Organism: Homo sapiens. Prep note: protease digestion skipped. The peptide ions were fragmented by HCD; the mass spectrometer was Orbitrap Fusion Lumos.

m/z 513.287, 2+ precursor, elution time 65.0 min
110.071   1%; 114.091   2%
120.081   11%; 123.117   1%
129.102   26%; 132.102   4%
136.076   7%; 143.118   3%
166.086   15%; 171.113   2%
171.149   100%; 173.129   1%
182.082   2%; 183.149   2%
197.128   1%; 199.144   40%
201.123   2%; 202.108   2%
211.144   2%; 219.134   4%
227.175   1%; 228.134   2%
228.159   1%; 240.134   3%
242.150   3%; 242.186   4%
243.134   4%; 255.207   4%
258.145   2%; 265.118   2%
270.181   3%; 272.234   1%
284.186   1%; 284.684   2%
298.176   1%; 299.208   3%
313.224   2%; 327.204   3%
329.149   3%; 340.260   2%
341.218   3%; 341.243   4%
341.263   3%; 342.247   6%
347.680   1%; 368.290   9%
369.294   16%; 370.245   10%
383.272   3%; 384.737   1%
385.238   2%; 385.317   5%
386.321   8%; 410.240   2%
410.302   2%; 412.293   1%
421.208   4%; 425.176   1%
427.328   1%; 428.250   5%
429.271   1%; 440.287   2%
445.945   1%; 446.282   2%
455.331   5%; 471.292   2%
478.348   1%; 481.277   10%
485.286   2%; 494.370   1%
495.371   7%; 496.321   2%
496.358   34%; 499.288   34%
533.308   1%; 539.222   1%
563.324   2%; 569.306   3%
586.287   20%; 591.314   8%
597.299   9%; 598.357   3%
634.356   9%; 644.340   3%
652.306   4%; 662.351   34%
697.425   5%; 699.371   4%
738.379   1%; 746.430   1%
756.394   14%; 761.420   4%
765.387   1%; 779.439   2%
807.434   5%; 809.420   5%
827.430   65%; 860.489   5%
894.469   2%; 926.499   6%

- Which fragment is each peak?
  166.086 y1 +F, 329.149 y2 +Y, 586.287 y4 +KE, 699.371 y5 +I, 756.394 y6 +G, 827.430 y7 +A, 926.499 y8 +V, 199.144 b2 +VV, 270.181 b3 +A, 327.204 b4 +G, 440.287 b5 +I, 697.425 b7 +KE, 860.489 b8 +Y, 738.379 y6-H2O, 809.420 y7-H2O, 171.149 a2, 242.186 a3, 299.208 a4, 412.293 a5, 143.118 internal-VA-CO, 171.113 internal-VA, 228.134 internal-VAG, 240.134 internal-KE-H2O, 242.150 internal-AGI, 258.145 internal-KE, 341.218 internal-VAGI, 370.245 internal-AGIK, 421.208 internal-KEY, 428.250 internal-GIKE, 120.081 imm(F), 136.076 imm(Y)

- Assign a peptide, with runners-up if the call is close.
  VVAGIKEYF 99%

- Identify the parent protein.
  Mortality factor 4-like protein 1 (MORF4L1, Q9UBU8), residues 256 to 264; number of other genes with the same peptide: 1.

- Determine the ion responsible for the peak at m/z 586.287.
  The ion observed at m/z 586.287 is y4. It represents the last 4 residues (KEYF), charge 1+.

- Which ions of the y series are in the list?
  y1, y2, y4, y5, y6, y7 and y8.